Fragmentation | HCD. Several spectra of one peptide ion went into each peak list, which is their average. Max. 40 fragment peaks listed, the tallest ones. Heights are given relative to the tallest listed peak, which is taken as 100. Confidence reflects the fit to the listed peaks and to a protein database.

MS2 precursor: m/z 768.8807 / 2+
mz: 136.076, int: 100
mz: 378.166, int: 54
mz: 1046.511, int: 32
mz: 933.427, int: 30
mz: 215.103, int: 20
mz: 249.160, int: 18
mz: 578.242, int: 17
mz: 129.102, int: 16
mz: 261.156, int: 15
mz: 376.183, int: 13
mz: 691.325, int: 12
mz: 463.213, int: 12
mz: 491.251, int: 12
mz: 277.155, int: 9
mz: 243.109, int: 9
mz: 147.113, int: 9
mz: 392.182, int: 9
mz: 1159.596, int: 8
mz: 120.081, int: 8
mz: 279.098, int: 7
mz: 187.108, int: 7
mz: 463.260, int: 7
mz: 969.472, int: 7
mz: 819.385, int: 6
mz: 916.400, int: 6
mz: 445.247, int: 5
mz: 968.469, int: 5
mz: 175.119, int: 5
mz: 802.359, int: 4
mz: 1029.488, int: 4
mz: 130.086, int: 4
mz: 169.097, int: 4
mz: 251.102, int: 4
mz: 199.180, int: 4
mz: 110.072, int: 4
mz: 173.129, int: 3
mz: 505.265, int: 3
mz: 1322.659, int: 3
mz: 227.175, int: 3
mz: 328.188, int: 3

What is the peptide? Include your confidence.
{"VDYIINQIDSDNK": 0.99}

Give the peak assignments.
mz,ion
129.102,y1-H2O
130.086,y1-NH3
136.076,immonium Y
147.113,y1
187.108,a2
199.180,internal-II-CO
215.103,b2
227.175,internal-II
243.109,internal-NQ
249.160,internal-YI-CO
251.102,internal-DY-CO
261.156,y2
277.155,internal-YI
279.098,internal-DY
376.183,y3
378.166,b3
392.182,internal-DYI
463.213,y4
463.260,a4
491.251,b4
505.265,internal-DYII
578.242,y5
691.325,y6
802.359,y7-NH3
819.385,y7
916.400,y8-NH3
933.427,y8
1029.488,y9-NH3
1046.511,y9
1159.596,y10
1322.659,y11